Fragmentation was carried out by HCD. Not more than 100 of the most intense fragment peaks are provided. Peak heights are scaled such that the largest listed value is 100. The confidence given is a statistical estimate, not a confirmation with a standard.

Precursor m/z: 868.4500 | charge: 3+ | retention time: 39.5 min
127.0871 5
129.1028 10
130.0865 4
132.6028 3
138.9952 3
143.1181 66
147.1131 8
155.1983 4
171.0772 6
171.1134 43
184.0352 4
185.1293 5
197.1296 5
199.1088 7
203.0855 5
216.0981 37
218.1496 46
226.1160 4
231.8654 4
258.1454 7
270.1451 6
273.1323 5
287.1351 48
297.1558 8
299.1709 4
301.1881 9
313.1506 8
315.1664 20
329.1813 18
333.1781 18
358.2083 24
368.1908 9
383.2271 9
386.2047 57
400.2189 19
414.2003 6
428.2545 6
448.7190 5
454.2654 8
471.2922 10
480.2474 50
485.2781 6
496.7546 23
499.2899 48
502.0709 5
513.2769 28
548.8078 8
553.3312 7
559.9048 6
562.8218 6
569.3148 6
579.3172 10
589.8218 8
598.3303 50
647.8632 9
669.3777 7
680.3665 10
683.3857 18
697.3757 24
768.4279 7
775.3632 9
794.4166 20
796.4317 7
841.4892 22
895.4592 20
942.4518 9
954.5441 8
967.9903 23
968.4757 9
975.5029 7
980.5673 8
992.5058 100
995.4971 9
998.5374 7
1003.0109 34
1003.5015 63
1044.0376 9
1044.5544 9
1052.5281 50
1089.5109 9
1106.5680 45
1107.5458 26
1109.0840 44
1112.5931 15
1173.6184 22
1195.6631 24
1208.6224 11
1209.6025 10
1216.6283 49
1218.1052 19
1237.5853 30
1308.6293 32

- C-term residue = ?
  Lysine, i.e. K.

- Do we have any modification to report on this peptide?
  No, none.

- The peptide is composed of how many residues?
  24 amino acid residues.

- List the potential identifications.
  1. ERLIGDAAKNQVAMNPTNTVFDAK: confident

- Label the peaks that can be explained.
  y1-H2O 129.10, y1-NH3 130.09, y1 147.11, y2 218.15, int QVA 299.17, int NPT 313.15, y3-H2O 315.17, y3 333.18, int DAAK 386.20, int PTNT 414.20, y4 480.25, y9^2 496.75, y5 579.32, b11-H2O^2 589.82, y6 680.37, y7 794.42, y8 895.46, b9 954.54, y9 992.51, y10-NH3 1089.51, y10 1106.57, y11 1237.59, y12 1308.63

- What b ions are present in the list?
  b9.

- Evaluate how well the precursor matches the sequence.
  From the calculated m/z, 868.4464, an error of +4.2 ppm follows.

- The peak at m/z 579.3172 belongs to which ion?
  The peak at m/z 579.3172 is y5: the last 5 residues (VFDAK), charge 1+.